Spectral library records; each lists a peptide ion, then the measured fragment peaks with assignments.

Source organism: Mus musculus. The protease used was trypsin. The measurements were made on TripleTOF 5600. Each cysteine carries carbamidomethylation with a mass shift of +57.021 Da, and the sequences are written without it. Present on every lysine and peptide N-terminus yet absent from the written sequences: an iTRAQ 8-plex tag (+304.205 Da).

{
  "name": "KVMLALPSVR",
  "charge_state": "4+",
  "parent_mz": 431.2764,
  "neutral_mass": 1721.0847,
  "peaks": [[967.61,3383,"b3"],[939.61,1104],[836.58,5307,"b2"],[808.57,2425,"a2"],[737.51,6586,"b1"],[642.39,2120,"y6"],[458.27,9999,"y4"],[451.31,2008],[441.24,2478,"y4-NH3"],[440.28,1316],[420.24,4272],[418.30,1258],[361.22,2754,"y3"],[323.22,1727],[322.23,1431],[317.22,2041],[305.21,1792,"whole tag"],[305.21,4133],[304.22,1201],[266.15,1217],[257.16,1201,"y2-NH3"],[221.20,1322],[219.19,2956],[203.18,1963],[201.18,4689],[175.12,3986,"y1"],[162.09,1733],[160.09,5034],[159.10,3420],[158.09,1446,"y1-NH3"],[157.09,1442],[147.11,2374],[145.11,1437],[145.10,1716],[143.10,1791],[142.10,1092],[141.10,1848],[132.08,1150],[130.06,1378],[110.07,2384]]
}
Match confidence: 99%

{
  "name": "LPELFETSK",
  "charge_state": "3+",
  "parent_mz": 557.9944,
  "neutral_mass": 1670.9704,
  "peaks": [[915.52,496],[904.54,509,"b5"],[844.49,579],[768.43,690,"y4"],[757.47,2058,"b4"],[750.42,392,"y4-H2O"],[729.47,417,"a4"],[690.42,870],[689.40,644],[644.39,5175,"b3"],[643.39,386],[639.39,1579,"y3"],[619.37,889],[618.38,721],[616.39,460,"a3"],[553.36,391],[547.33,584],[538.34,1721,"y2"],[451.31,2544,"y1"],[418.29,9999,"b1"],[417.29,515],[390.30,1137,"a1"],[340.19,625,"int. PEL"],[305.21,1938,"whole tag"],[304.22,823],[277.12,546],[249.12,502],[227.10,1636,"int. PE"],[221.19,466],[219.19,1704],[205.19,486],[203.18,795],[201.18,2566],[199.11,627,"int. PE-CO"],[147.11,866],[145.11,738],[145.10,1317],[143.10,1588],[141.09,540],[103.05,429]]
}
Match confidence: 99%

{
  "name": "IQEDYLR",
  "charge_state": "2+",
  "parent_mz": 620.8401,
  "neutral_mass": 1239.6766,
  "peaks": [[1240.68,9999,"p"],[1098.61,613],[1098.57,627],[1096.60,603],[1095.55,1243],[1094.60,576],[1092.56,524],[1080.56,709],[1022.47,512],[953.50,518,"b5"],[936.50,1165],[936.47,3186,"b5-NH3"],[936.45,2499],[936.42,1121],[823.42,762],[823.39,1254,"y6"],[806.38,598],[790.44,583],[790.42,1003,"b4"],[790.40,585],[695.33,806,"y5"],[677.33,576,"y5-H2O"],[566.29,891,"y4"],[451.27,2773,"y3"],[420.24,582],[418.29,1278,"b1"],[317.20,715],[305.21,757],[274.19,875],[219.20,695],[201.18,1390],[175.12,2147,"y1"],[163.10,534],[162.09,806],[160.09,4160],[158.09,853,"y1-NH3"],[147.11,1008],[143.10,804],[141.09,598],[136.08,895,"imm(Y)"]]
}
Match confidence: 99%

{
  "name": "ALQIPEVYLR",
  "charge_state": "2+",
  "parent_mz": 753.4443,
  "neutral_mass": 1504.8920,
  "peaks": [[1505.83,1866],[1503.76,1938],[1365.81,916],[1363.80,1308],[1359.81,829],[1359.78,1553],[1287.71,821],[1285.70,1007],[1201.74,1608],[1201.70,9999],[1201.66,2980,"b8-NH3"],[1199.69,1646],[1199.66,1646],[1130.65,3487,"y9"],[1017.59,921],[1017.56,1262,"y8"],[956.58,1060,"b6"],[889.52,1746,"y7"],[776.45,969],[776.43,3434,"y6"],[759.40,864,"y6-NH3"],[730.47,1545,"b4"],[617.39,1650,"b3"],[550.34,1496,"y4"],[489.33,1458,"b2"],[451.33,815],[420.24,864],[418.29,864],[376.25,4318,"b1"],[326.17,1156],[305.21,1646,"whole tag"],[255.09,1012],[219.19,1113],[203.18,916],[201.18,1694],[175.12,2090,"y1"],[160.09,1646],[147.11,1025],[143.10,1055],[141.10,1055]]
}
Match confidence: 90%